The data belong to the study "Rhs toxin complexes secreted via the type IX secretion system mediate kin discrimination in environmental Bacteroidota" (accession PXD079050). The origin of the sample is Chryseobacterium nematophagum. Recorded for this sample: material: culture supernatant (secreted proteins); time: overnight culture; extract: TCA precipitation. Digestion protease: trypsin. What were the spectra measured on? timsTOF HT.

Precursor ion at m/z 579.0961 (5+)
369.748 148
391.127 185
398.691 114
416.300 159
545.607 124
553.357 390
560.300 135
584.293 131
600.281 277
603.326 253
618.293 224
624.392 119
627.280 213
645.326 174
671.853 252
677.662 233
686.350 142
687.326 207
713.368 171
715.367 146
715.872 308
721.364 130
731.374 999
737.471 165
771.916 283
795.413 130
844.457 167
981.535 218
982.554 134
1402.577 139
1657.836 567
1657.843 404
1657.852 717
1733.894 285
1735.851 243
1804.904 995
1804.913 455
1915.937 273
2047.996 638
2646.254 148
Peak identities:
416.300: y3 +IKR
553.357: y4 +H
624.392: y5 +A
737.471: y6 +I
981.535: y8 +ED
603.326: y10++ +SH
671.853: y11++ +H
715.367: y12++ +S
771.916: y13++ +L
1657.843: y14 +D
1804.913: y15 +F
645.326: y16+++ +E
2047.996: y17 +N
618.293: b5
731.374: b6 +L
844.457: b7 +I
1915.937: y16-H2O
2646.254: y22-H2O
600.281: b5-H2O
713.368: b6-H2O
391.127: int(C[Carbamidomethyl]ET)
Sequence: KVC[Carbamidomethyl]ETLINEFDLSHSHEDIAHIKR
Posterior probability: 99%
Formula: C125H199N37O40S
Mass error: +1.6 ppm
Intensity explained: 54%
Cleavages seen: 15 of 23
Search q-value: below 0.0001
Order not fixed by the main ion series: K1-T5, S15-H16, E17-D18, I22-R24